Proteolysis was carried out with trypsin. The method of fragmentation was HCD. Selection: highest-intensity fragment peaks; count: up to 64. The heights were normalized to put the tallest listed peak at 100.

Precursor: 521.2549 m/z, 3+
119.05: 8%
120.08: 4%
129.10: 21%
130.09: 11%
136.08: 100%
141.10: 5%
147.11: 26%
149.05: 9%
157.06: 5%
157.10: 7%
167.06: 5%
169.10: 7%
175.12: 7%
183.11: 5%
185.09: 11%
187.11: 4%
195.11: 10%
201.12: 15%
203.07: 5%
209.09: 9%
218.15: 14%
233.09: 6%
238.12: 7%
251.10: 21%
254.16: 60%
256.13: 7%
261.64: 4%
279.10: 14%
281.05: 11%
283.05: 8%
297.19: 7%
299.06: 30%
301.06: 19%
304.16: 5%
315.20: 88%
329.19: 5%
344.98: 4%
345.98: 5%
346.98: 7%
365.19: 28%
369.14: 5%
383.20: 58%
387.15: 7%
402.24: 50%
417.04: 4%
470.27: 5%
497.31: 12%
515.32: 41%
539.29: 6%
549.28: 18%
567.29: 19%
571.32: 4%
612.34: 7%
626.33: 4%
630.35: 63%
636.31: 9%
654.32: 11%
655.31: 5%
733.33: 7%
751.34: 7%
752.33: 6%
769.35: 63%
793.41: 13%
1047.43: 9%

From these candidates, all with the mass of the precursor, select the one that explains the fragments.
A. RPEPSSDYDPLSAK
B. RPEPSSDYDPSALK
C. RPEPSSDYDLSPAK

Chosen: C (RPEPSSDYDLSPAK). b and y ions matched: 11 for A, 10 for B and 13 for C.

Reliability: near certain
Annotated peaks: y1 = 147.11, y2 = 218.15, y3 = 315.20, y4 = 402.24, y5 = 515.32, y6 = 630.35, y7 = 793.41, b2 = 254.16, b3 = 383.20, b5 = 567.29, b6 = 654.32, b7 = 769.35, b9 = 1047.43, y1-H2O = 129.10, y1-NH3 = 130.09, y2-NH3 = 201.12, y3-H2O = 297.19, y5-H2O = 497.31, y6-H2O = 612.34, b3-H2O = 365.19, b5-H2O = 549.28, b6-H2O = 636.31, b7-H2O = 751.34, a5 = 539.29, a6 = 626.33, PA-CO internal = 141.10, PS-CO internal = 157.10, PA internal = 169.10, PS internal = 185.09, SD internal = 203.07, SPA-H2O internal = 238.12, DY-CO internal = 251.10, SPA internal = 256.13, DY internal = 279.10, PSSD internal = 387.15, Y immonium = 136.08